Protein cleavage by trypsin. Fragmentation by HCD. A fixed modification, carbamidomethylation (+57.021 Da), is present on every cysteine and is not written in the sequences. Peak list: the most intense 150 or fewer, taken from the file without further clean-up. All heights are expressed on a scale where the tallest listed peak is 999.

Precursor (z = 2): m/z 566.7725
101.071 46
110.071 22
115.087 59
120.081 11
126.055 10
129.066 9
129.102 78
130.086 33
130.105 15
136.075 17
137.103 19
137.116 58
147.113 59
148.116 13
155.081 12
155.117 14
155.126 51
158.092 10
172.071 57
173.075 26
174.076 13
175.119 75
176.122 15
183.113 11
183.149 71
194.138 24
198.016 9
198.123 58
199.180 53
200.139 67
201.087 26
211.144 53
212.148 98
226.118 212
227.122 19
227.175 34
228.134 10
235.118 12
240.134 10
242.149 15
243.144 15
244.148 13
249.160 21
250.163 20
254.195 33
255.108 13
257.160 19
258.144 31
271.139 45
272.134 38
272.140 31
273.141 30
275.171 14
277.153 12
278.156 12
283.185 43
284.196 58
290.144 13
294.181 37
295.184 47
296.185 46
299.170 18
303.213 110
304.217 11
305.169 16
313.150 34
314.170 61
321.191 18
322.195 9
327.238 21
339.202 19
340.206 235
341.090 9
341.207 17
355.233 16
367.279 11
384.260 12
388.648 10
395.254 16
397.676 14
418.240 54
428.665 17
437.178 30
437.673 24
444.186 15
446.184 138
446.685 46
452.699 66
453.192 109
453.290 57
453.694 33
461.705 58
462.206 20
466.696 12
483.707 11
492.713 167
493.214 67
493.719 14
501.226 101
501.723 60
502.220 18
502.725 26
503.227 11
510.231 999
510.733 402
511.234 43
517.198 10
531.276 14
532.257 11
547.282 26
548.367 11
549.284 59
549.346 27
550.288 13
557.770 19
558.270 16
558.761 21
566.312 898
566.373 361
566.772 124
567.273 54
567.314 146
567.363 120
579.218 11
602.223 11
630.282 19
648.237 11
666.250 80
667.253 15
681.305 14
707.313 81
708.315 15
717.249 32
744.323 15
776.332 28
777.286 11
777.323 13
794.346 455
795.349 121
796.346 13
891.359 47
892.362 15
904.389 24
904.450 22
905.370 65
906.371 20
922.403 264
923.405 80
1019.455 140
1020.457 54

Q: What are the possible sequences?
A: IPQSCEDRK
Confidence: secure

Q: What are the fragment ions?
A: 510.231 [y8^2+], 794.346 [y6], 510.733 [y8^2+ iso1], 922.403 [y7], 226.118 [internal PQ], 1019.455 [y8], 566.772 [parent^2+], 795.349 [y6 iso1], 303.213 [y2], 453.192 [y7-17^2+], 501.226 [y8-18^2+], 707.313 [y5], 923.405 [y7 iso1], 129.102 [y1-18], 183.149 [a2], 452.699 [y7-18^2+], 905.370 [y7-17], 501.723 [y8-18^2+ iso1], 147.113 [y1], 461.705 [y7^2+], 198.123 [internal PQ-28], 418.240 [y3], 567.273 [parent^2+ iso1], 1020.457 [y8 iso1], 211.144 [b2], 101.071 [immonium Q], 511.234 [y8^2+ iso2], 272.134 [internal DR], 313.150 [internal PQS], 453.694 [y7-17^2+ iso1], 130.086 [y1-17], 717.249 [internal PQSCED], 776.332 [y6-18], 547.282 [y4], 904.389 [y7-18], 906.371 [y7-17 iso1], 462.206 [y7^2+ iso1], 227.122 [internal PQ iso1], 557.770 [parent-18^2+], 339.202 [b3], 321.191 [b3-18], 502.220 [y8-18^2+ iso2], 558.270 [parent-18^2+ iso1], 130.105 [y1-18 iso1], 708.315 [y5 iso1], 397.676 [y6^2+], 777.323 [y6-17], 148.116 [y1 iso1], 796.346 [y6 iso2], 602.223 [internal PQSCE], 304.217 [y2 iso1]